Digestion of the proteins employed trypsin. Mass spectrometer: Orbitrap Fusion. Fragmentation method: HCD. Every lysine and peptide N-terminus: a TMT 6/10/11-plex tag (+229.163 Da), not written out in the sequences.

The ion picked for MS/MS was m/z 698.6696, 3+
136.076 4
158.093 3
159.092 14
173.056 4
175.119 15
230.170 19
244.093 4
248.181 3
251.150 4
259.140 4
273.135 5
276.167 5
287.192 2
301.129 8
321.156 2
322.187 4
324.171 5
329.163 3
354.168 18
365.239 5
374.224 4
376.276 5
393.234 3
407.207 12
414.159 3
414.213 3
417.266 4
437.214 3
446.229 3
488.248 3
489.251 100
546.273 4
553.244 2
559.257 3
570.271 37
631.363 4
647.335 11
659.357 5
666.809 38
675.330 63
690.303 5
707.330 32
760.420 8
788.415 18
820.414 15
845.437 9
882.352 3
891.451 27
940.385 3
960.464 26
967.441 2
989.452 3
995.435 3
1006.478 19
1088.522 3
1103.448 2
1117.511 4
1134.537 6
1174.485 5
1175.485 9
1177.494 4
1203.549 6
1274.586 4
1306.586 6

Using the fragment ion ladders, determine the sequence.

The precursor appears at m/z 698.6696 with charge 3+; its neutral mass is 2092.987 Da.

Series: y; read from: C-terminus; start: water plus a proton (19.018):
y1 175.119: +156.101 = R
y2 276.167: +101.048 = T
y3 407.207: +131.040 = M
y4 570.271: +163.064 = Y
y5 707.330: +137.059 = H
y6 820.414: +113.084 = L/I
y7 891.451: +71.037 = A
y8 1006.478: +115.027 = D
y9 1134.537: +128.059 = Q
y11 1306.586: +172.049 = possibly D + G
Interval from the last y ion to the full peptide (MH+): 787.41 = a stretch of undetermined residues

b series | from N-terminus | start H+ (1.007):
b1 287.192: +286.185 = G with the terminal +229.16
b2 374.224: +87.032 = S
b3 489.251: +115.027 = D
b4 675.330: +186.079 = W
b5 788.415: +113.085 = L/I
b6 845.437: +57.022 = G
b7 960.464: +115.027 = D
b8 1088.522: +128.058 = Q
b9 1203.549: +115.027 = D
b10 1274.586: +71.037 = A

The match is the peptide GSDWLGDQDAIHYMTR. Its calculated mass is 2092.984 Da. The mass differences alone cannot distinguish L from I.

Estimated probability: 99%
Fragment annotation: 175.119 = y(1) | 276.167 = y(2) | 407.207 = y(3) | 570.271 = y(4) | 707.330 = y(5) | 354.168 = y(5)^2 | 820.414 = y(6) | 891.451 = y(7) | 446.229 = y(7)^2 | 1006.478 = y(8) | 1134.537 = y(9) | 1306.586 = y(11) | 287.192 = b(1) | 374.224 = b(2) | 489.251 = b(3) | 675.330 = b(4) | 788.415 = b(5) | 845.437 = b(6) | 960.464 = b(7) | 1088.522 = b(8) | 1203.549 = b(9) | 1274.586 = b(10) | 158.093 = y(1)-NH3 | 259.140 = y(2)-NH3 | 553.244 = y(4)-NH3 | 690.303 = y(5)-NH3 | 989.452 = y(8)-NH3 | 1117.511 = y(9)-NH3 | 559.257 = y(9)-NH3^2 | 647.335 = a(4) | 760.420 = a(5) | 173.056 = internal GD | 244.093 = internal DQ | 251.150 = internal IH | 273.135 = internal HY-CO | 301.129 = internal HY | 322.187 = internal AIH | 414.213 = internal IHY | 437.214 = internal DAIH | 136.076 = immonium Y | 159.092 = immonium W | 230.170 = cleaved tag